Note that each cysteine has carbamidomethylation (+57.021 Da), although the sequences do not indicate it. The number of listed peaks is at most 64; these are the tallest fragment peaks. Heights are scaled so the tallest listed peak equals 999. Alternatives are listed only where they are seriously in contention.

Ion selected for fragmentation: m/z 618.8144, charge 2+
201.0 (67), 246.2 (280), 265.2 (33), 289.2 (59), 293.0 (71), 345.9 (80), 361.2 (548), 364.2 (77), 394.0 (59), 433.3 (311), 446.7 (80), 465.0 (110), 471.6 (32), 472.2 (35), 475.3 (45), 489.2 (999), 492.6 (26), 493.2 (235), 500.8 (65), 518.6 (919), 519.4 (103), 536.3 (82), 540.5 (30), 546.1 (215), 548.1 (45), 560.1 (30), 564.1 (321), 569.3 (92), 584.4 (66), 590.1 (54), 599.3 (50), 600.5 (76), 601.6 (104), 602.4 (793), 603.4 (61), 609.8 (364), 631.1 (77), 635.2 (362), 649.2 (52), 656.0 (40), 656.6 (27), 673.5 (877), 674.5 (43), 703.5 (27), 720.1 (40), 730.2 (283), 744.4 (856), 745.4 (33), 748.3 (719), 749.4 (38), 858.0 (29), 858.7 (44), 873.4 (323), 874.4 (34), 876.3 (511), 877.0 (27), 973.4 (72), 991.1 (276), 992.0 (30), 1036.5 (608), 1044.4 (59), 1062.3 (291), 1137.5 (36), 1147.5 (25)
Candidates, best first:
- VTYEAALQDAR, probability 99%
Chemical formula: C53H85N15O19
Calculated monoisotopic mass: 1235.6146 Da
Matched intensity: 84%
Cleavages seen: 10 of 10
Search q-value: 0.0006
Organism: Nephila pilipes
Observed mass: 1235.614 Da
Fragment assignments:
201.0 67 b2
246.2 280 y2
265.2 33 none
289.2 59 none
293.0 71 none
345.9 80 b3-H2O
361.2 548 y3
364.2 77 b3
394.0 59 none
433.3 311 none
446.7 80 none
465.0 110 none
471.6 32 none
472.2 35 y4-NH3
475.3 45 b4-H2O
489.2 999 y4
492.6 26 none
493.2 235 b4
500.8 65 none
518.6 919 y9++
519.4 103 none
536.3 82 a5
540.5 30 none
546.1 215 b5-H2O
548.1 45 none
560.1 30 none
564.1 321 b5
569.3 92 y10++
584.4 66 y5-H2O
590.1 54 none
599.3 50 none
600.5 76 none
601.6 104 none
602.4 793 y5
603.4 61 y5 iso1
609.8 364 precursor-H2O++
631.1 77 none
635.2 362 b6
649.2 52 none
656.0 40 none
656.6 27 none
673.5 877 y6
674.5 43 y6 iso1
703.5 27 none
720.1 40 none
730.2 283 b7-H2O
744.4 856 y7
745.4 33 y7 iso1
748.3 719 b7
749.4 38 b7 iso1
858.0 29 none
858.7 44 none
873.4 323 y8
874.4 34 y8 iso1
876.3 511 b8
877.0 27 none
973.4 72 b9-H2O
991.1 276 none
992.0 30 none
1036.5 608 y9
1044.4 59 b10-H2O
1062.3 291 b10
1137.5 36 y10
1147.5 25 none

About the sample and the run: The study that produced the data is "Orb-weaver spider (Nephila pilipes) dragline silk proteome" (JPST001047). The sample material stems from Nephila pilipes. Sample conditions: material: dragline silk. Protein cleavage by trypsin. Acquisition was done on LTQ Orbitrap. Low-resolution MS/MS; allow 0.5 m/z on fragment masses.